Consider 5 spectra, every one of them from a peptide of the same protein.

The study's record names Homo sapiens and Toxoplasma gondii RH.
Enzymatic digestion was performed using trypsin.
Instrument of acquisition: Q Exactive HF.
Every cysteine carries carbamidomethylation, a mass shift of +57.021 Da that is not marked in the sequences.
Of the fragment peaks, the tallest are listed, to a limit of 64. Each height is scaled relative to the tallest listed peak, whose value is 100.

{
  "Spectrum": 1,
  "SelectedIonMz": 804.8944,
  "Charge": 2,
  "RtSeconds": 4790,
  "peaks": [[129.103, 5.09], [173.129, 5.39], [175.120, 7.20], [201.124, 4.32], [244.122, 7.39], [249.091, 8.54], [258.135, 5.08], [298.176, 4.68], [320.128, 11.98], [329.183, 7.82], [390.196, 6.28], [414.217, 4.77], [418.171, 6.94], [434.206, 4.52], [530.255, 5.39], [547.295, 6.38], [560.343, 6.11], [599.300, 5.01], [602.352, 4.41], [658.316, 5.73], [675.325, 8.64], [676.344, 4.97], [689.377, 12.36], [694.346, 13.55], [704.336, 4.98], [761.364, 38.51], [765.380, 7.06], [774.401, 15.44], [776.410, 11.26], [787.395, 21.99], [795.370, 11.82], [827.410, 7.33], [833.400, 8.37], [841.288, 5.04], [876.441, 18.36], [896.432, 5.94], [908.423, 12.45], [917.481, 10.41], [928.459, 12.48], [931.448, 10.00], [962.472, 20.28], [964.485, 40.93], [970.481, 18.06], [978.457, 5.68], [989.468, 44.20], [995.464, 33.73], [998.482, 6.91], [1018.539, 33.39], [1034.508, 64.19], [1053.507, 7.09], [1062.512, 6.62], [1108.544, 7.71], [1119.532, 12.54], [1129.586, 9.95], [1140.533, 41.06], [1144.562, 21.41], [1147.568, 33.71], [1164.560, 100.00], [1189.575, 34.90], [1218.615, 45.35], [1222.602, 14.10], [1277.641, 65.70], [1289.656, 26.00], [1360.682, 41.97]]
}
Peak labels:
* 560.343 = y5
* 689.377 = y6 +E
* 917.481 = y8 +EV
* 1018.539 = y9 +T
* 1147.568 = y10 +E
* 1218.615 = y11 +A
* 1289.656 = y12 +A
* 1360.682 = y13 +A
* 249.091 = b2 +TM[Oxidation]
* 320.128 = b3 +A
* 129.103 = y1-H2O
* 1129.586 = y10-H2O
First choice: TM[Oxidation]AAAETEVEQLATK, probability 0.99

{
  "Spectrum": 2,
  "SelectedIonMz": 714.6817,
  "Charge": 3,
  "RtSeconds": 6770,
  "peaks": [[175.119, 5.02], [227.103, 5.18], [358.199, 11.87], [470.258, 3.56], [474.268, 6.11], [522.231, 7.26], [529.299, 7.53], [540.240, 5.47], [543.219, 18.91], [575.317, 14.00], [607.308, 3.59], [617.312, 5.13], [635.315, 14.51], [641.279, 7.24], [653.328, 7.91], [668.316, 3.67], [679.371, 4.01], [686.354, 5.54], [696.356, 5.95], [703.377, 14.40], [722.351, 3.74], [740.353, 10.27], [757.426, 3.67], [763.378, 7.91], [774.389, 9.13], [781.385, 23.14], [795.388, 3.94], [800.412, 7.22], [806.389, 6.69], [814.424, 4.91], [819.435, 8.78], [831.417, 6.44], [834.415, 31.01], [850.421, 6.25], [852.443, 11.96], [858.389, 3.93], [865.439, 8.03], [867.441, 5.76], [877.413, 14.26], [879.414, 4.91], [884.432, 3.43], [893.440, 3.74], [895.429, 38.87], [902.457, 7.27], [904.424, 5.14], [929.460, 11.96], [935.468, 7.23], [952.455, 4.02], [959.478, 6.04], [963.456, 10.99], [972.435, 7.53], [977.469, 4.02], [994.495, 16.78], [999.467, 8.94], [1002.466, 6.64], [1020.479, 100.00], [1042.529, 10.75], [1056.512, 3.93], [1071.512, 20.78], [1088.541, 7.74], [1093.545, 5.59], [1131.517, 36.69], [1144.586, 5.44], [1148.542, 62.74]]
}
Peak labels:
* 175.119 = y1 +R
* 474.268 = y4 +ALD
* 575.317 = y5 +T
* 703.377 = y6 +Q
* 834.415 = y7 +M
* 963.456 = y8 +E
* 1020.479 = y9 +G
* 1148.542 = y10 +Q
* 540.240 = b5
* 653.328 = b6 +I
* 781.385 = b7 +Q
* 895.429 = b8 +N
* 994.495 = b9 +V
* 686.354 = y6-NH3
* 1002.466 = y9-H2O
* 1131.517 = y10-NH3
* 522.231 = b5-H2O
* 635.315 = b6-H2O
* 763.378 = b7-H2O
* 877.413 = b8-H2O
* 977.469 = b9-NH3
* 1071.512 = precursor++
First choice: EVHSSIQNVQGEMQTALDR, probability 0.99

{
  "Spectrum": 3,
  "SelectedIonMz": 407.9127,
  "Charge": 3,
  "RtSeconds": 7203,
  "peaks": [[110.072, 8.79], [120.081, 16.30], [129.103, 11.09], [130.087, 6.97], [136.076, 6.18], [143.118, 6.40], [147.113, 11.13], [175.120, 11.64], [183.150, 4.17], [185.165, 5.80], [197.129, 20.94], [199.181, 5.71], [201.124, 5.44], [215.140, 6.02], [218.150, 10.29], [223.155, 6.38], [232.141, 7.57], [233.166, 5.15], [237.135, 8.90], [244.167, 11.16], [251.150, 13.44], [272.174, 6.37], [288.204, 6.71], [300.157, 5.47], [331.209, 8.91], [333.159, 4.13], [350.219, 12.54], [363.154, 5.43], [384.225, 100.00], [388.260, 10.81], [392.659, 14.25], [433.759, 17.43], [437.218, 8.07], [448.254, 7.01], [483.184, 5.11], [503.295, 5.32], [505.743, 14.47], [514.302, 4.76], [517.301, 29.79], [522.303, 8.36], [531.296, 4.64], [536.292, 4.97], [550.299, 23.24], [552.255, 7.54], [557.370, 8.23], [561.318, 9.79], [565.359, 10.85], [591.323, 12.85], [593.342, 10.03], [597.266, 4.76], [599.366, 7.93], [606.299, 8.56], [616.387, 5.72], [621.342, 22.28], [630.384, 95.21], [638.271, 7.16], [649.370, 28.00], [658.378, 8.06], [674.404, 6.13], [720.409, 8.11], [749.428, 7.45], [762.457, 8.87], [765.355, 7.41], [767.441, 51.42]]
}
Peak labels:
* 147.113 = y1 +K
* 218.150 = y2 +A
* 388.260 = y4 +GI
* 517.301 = y5 +E
* 630.384 = y6 +L
* 767.441 = y7 +H
* 384.225 = y7++
* 433.759 = y8++ +V
* 129.103 = y1-H2O
* 130.087 = y1-NH3
* 201.124 = y2-NH3
* 749.428 = y7-H2O
* 215.140 = a2
* 223.155 = int. HL-CO
* 237.135 = int. VH
* 251.150 = int. HL
* 300.157 = int. LEG
* 350.219 = int. LVH
* 437.218 = int. HLEG
* 110.072 = immonium H
First choice: ELLVHLEGIAK, probability 0.99

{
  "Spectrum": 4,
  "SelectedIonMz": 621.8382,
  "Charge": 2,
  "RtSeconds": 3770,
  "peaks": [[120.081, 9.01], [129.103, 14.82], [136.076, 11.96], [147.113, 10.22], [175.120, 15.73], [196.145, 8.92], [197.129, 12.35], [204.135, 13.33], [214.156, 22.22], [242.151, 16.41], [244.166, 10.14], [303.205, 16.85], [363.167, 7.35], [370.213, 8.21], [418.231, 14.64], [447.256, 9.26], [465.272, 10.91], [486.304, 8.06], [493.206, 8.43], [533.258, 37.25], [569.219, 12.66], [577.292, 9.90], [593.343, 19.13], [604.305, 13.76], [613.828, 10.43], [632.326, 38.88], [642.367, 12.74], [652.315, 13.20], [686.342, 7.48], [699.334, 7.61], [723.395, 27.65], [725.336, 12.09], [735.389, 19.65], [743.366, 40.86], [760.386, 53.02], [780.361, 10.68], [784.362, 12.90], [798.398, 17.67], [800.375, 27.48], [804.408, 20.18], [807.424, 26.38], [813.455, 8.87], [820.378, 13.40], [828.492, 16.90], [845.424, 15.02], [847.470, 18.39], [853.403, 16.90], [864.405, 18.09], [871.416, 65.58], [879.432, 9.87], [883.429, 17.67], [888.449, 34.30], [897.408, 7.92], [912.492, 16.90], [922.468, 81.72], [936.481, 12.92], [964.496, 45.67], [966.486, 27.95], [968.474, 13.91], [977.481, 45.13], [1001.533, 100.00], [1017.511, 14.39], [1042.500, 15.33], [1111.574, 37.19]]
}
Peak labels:
* 147.113 = y1 +K
* 204.135 = y2 +G
* 303.205 = y3 +V
* 418.231 = y4 +D
* 533.258 = y5 +D
* 632.326 = y6 +V
* 760.386 = y7 +Q
* 888.449 = y8 +Q
* 1001.533 = y9 +L
* 242.151 = b2 +QI
* 129.103 = y1-H2O
* 743.366 = y7-NH3
* 871.416 = y8-NH3
* 593.343 = b5-H2O
* 922.468 = b8-H2O
* 214.156 = a2
* 370.213 = int. LQQ
First choice: QILQQVDDVGK, probability 0.99

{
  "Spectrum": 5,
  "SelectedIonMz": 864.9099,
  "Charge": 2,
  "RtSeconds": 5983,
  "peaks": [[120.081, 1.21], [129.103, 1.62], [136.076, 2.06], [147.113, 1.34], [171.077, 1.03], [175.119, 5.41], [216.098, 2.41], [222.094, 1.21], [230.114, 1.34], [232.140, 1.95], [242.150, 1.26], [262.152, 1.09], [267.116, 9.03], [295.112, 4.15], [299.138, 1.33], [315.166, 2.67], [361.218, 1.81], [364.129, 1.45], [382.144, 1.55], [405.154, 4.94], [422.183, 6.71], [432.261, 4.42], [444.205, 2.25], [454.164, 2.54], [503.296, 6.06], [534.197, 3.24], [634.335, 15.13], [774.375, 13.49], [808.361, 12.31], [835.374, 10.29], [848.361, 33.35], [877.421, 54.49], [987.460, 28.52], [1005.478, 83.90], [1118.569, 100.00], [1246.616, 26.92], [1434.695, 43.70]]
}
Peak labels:
* 175.119 = y1 +R
* 361.218 = y3 +SV
* 432.261 = y4 +A
* 503.296 = y5 +A
* 634.335 = y6 +M
* 877.421 = y8 +NE
* 1005.478 = y9 +Q
* 1118.569 = y10 +L
* 1246.616 = y11 +Q
* 1434.695 = y13 +ST
* 295.112 = b2 +MY
* 382.144 = b3 +S
* 987.460 = y9-H2O
* 364.129 = b3-H2O
* 835.374 = b7-NH3
* 267.116 = a2
* 230.114 = int. TQ
* 242.150 = int. QL
* 136.076 = immonium Y
First choice: MYSTQLQNEMAASVR, probability 0.99

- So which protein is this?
  Myosin heavy chain, putative (BN1205_040020, B9QL03, Toxoplasma gondii).

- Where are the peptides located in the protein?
  EVHSSIQNVQGEMQTALDR (182-200), ELLVHLEGIAK (203-213), MYSTQLQNEMAASVR (227-241), QILQQVDDVGK (276-286), TMAAAETEVEQLATK (612-626).

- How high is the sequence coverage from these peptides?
  The peptides include 71 of the 1124 residues of the protein (6%).